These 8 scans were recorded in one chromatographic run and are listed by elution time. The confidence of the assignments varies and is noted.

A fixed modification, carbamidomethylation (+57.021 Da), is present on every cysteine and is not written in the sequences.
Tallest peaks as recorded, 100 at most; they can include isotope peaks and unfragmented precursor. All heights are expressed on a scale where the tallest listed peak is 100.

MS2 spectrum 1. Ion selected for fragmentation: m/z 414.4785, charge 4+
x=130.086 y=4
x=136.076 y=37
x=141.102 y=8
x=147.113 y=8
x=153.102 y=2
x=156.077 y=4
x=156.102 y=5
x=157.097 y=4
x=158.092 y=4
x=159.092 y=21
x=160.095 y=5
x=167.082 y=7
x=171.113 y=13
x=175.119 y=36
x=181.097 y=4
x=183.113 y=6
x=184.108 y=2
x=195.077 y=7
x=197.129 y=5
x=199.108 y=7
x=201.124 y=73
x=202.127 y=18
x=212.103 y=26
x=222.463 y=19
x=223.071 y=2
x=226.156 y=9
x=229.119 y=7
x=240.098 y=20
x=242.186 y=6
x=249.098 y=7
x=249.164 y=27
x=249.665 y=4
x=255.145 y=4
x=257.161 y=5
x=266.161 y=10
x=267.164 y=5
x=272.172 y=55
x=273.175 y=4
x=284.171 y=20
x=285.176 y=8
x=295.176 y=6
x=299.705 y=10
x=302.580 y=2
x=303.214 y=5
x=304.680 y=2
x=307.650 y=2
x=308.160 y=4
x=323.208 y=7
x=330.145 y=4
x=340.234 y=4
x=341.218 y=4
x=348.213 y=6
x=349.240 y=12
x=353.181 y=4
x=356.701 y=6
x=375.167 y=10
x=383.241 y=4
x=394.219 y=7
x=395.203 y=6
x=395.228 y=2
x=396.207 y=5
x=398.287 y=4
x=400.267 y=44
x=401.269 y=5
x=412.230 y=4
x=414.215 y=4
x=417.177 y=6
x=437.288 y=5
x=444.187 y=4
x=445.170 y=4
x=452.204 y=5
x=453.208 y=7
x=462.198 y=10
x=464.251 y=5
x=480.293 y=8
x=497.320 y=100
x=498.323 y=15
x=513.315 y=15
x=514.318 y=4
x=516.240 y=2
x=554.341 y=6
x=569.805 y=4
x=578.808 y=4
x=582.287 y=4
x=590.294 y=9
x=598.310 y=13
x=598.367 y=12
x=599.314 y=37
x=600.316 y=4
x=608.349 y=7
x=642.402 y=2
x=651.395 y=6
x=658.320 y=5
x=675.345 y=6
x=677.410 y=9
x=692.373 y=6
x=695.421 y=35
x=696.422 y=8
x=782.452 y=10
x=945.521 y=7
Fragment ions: none made
Match: no reliable match
Measured neutral mass: 1653.885 Da

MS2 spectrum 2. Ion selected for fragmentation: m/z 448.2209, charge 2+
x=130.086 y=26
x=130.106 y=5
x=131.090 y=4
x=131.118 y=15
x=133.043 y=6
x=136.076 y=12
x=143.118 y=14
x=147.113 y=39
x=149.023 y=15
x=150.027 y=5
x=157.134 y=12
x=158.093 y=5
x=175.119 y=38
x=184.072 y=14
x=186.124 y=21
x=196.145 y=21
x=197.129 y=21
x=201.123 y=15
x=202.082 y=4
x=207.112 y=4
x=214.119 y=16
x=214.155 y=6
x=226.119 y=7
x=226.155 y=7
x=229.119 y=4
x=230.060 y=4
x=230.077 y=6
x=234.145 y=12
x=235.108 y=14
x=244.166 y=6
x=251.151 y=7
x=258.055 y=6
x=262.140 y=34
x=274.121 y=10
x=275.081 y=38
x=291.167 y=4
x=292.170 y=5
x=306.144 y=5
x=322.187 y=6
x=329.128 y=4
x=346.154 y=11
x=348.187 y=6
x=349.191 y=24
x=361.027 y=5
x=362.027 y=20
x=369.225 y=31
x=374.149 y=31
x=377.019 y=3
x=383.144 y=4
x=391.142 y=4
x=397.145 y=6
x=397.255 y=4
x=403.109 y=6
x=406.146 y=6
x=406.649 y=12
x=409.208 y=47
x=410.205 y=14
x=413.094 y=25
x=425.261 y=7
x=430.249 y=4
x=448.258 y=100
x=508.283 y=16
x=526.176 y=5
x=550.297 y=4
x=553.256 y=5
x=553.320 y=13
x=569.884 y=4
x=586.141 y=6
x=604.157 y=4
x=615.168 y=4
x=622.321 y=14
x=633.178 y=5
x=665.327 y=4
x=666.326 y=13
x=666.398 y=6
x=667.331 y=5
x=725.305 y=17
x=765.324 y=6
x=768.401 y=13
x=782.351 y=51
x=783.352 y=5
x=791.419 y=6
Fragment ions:
y(1): 147.113
y(2): 262.140
y(3): 409.208
y(5): 622.321
y(6): 782.351
b(2): 274.121
y(1)-NH3: 130.086
y(6)-NH3: 765.324
internal CNV: 374.149
C(cam) immonium: 133.043
y(1)-NH3 iso1: 131.090
y(6) iso1: 783.352
Match: ICNVFDK
Probability correct: 90%
Modified residues: only the fixed ones; Measured neutral mass: 894.427 Da

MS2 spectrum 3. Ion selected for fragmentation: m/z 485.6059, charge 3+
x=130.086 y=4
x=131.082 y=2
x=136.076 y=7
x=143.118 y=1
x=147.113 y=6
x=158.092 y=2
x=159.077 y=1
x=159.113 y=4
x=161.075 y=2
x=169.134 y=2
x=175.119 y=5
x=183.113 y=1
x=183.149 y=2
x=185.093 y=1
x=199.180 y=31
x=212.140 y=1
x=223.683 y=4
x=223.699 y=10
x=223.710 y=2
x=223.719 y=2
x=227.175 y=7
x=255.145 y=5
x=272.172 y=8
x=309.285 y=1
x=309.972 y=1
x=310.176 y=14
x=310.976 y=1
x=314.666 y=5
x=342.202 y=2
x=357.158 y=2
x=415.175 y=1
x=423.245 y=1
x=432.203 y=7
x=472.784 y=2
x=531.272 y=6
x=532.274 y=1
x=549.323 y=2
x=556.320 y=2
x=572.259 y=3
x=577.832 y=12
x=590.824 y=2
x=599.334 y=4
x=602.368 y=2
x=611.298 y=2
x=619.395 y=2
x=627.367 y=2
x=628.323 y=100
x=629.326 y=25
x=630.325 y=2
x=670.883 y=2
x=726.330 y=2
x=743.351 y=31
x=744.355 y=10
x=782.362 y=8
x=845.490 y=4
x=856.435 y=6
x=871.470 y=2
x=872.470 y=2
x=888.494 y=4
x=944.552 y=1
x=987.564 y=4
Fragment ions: none made
Match: no confident match
Measured neutral mass: 1453.796 Da

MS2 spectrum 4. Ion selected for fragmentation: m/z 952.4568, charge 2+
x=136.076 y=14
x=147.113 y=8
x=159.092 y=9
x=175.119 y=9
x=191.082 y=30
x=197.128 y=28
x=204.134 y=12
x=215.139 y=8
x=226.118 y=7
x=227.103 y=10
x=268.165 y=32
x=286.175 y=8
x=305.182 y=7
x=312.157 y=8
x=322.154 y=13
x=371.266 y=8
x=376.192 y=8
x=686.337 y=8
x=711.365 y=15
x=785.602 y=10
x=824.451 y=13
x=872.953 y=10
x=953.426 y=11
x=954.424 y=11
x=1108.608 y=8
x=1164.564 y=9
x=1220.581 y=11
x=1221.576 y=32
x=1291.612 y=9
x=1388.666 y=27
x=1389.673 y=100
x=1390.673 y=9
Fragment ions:
y(1): 147.113
y(2): 204.134
y(3): 305.182
y(7): 711.365
y(8): 824.451
y(11): 1108.608
a(2): 322.154
Y immonium: 136.076
W immonium: 159.092
Match: YWDTETGQVISTFATGK
Probability correct: 90%
Modified residues: none; Measured neutral mass: 1902.899 Da

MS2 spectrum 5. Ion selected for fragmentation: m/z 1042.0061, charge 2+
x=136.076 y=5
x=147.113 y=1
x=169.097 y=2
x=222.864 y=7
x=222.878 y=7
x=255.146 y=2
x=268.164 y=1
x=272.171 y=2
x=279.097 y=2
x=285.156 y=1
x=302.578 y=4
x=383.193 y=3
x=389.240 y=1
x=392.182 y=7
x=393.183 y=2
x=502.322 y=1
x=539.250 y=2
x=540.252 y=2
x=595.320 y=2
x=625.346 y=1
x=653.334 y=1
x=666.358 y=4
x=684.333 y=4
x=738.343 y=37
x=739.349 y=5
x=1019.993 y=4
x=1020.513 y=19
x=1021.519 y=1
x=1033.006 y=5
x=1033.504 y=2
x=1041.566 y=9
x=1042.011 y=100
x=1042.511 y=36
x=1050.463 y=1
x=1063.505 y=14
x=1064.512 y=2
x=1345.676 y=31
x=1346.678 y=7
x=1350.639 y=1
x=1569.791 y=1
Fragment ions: none made
Match: unassigned
Measured neutral mass: 2081.998 Da

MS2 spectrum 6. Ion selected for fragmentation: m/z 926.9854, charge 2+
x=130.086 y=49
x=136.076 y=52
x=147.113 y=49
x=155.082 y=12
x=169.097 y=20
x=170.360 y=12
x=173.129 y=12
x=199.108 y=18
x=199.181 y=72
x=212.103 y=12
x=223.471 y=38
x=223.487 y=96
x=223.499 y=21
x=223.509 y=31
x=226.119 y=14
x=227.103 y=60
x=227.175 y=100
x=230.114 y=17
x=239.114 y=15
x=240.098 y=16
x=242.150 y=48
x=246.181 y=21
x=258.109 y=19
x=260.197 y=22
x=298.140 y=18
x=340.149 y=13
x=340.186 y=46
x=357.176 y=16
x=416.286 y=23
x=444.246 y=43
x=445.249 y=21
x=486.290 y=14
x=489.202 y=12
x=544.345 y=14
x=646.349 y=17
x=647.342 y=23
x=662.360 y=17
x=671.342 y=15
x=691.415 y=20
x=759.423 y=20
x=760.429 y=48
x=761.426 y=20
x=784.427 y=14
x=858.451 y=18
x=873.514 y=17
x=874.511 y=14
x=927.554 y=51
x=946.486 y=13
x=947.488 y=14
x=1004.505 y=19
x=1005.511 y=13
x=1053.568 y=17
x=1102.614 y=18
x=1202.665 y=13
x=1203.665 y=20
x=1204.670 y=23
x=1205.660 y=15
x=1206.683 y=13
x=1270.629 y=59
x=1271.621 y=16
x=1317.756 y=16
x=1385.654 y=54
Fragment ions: none made
Match: no confident match
Measured neutral mass: 1851.956 Da

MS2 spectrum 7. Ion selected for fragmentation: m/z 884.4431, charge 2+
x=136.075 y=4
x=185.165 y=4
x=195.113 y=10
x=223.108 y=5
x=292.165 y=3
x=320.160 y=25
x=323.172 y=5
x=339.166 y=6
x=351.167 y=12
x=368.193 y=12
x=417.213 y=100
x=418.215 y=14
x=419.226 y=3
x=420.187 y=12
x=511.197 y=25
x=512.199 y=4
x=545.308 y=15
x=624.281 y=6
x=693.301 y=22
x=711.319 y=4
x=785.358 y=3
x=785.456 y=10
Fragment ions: none made
Match: no reliable match
Measured neutral mass: 1766.872 Da

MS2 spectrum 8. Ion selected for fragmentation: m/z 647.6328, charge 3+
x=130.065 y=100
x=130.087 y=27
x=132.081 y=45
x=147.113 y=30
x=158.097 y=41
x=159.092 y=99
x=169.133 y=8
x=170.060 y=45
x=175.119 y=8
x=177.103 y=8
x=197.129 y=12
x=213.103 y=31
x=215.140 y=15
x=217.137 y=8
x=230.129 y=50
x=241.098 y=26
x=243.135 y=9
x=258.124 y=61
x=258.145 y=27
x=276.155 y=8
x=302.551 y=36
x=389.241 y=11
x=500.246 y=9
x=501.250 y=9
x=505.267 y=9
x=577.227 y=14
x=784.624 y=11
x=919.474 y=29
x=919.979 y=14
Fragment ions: none made
Match: none found
Measured neutral mass: 1939.877 Da

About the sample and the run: The sample material stems from Cajanus cajan. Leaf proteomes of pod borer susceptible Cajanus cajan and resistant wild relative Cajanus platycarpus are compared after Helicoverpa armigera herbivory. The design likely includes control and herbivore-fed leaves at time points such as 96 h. Sample conditions: material: leaf. Digest: trypsin. Acquisition instrument: Q Exactive HF.